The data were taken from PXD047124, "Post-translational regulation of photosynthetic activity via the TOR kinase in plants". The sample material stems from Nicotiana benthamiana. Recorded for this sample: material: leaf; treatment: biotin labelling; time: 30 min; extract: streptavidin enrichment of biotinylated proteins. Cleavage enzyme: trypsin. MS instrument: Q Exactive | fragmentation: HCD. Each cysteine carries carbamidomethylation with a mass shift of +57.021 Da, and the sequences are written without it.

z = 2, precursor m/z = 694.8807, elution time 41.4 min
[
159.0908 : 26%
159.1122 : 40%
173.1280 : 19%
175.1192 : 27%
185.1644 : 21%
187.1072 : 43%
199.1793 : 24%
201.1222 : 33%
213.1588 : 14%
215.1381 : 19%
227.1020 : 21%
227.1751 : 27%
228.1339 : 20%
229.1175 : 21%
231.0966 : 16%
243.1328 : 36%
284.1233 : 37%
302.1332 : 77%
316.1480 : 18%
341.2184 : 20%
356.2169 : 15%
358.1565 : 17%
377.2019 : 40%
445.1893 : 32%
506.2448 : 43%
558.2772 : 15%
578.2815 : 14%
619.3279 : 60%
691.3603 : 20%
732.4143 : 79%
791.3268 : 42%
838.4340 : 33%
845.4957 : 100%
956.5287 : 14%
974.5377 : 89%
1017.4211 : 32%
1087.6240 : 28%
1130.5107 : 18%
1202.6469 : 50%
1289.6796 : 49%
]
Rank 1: VSDLELLLETEK
Confidence in the match: high, 99%
Molecular formula: C61H105N13O23; Theoretical neutral mass: 1387.7446 Da; Precursor error: +1.6 ppm; Share of listed intensity explained: 73%
Peak labels:
m/z 159.11: a2
m/z 187.11: b2
m/z 199.18: int LL-CO
m/z 201.12: int DL-CO
m/z 215.14: int LE-CO
m/z 227.18: int LL
m/z 229.12: int DL
m/z 231.10: int ET
m/z 243.13: int LE
m/z 284.12: b3-H2O
m/z 302.13: b3
m/z 316.15: int SDL
m/z 356.22: int LEL
m/z 377.20: y3
m/z 445.19: int SDLE
m/z 506.24: y4
m/z 619.33: y5
m/z 732.41: y6
m/z 845.50: y7
m/z 956.53: y8-H2O
m/z 974.54: y8
m/z 1087.62: y9
m/z 1202.65: y10
m/z 1289.68: y11